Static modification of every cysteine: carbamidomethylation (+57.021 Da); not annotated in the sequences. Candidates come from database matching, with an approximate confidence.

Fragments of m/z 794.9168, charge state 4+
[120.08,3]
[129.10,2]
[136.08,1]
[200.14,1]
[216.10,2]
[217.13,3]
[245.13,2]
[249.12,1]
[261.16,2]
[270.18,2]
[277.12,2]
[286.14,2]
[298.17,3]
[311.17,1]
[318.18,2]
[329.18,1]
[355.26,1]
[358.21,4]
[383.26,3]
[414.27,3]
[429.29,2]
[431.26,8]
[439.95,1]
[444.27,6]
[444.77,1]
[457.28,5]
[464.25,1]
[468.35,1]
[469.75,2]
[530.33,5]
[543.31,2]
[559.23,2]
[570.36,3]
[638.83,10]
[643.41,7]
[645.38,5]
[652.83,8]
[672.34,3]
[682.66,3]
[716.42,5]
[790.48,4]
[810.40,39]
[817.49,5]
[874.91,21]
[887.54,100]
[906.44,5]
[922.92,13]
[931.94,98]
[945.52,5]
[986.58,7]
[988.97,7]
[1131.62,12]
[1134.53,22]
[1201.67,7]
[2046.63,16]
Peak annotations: y2 at 261.16, y3 at 318.18, y4 at 431.26, y5 at 530.33, y6 at 643.41, y7 at 790.48, y8 at 887.54, y8²⁺ at 444.27, b2 at 277.12, b7 at 906.44, b9 at 1134.53, b11²⁺ at 652.83, b14²⁺ at 810.40, b15²⁺ at 874.91, b16²⁺ at 931.94, y1-H2O at 129.10, b16-H2O²⁺ at 922.92, a2 at 249.12, internal SQ at 216.10, internal PF-CO at 217.13, internal PF at 245.13, internal VLG at 270.18, internal LDG at 286.14, internal LSQ-H2O at 311.17, internal LSQ at 329.18, internal PFL at 358.21, internal LVLG at 383.26, internal VPFL at 457.28, internal PFLVL at 570.36, imm. F at 120.08
Peptide: FEESRKELDGLLSDENLSQVPFLVLGNK
Estimated probability: 99%
Molecular formula: C141H226N36O47 | Monoisotopic mass: 3175.6401 Da | Backbone bonds with an ion: 14 of 27 | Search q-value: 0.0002 | From protein: Uncharacterized protein (PPAR00522_LOCUS21016, A0A7S0VK49) | Neutral mass: 3175.638 Da | Residues the ladder does not order: F1-E2, E3-E7, L8-D9, G10-L11, L12-D14, L17-V20, N27-K28

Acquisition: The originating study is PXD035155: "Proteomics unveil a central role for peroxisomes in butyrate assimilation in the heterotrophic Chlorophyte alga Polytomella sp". The material is from Polytomella sp. SAG 198.80. Sample conditions: strain: SAG 198.80; material: cells; medium: HBP medium with butyrate (1 gC/L); time: exponential growth phase. The proteins underwent trypsin digestion. Acquired on Q Exactive HF.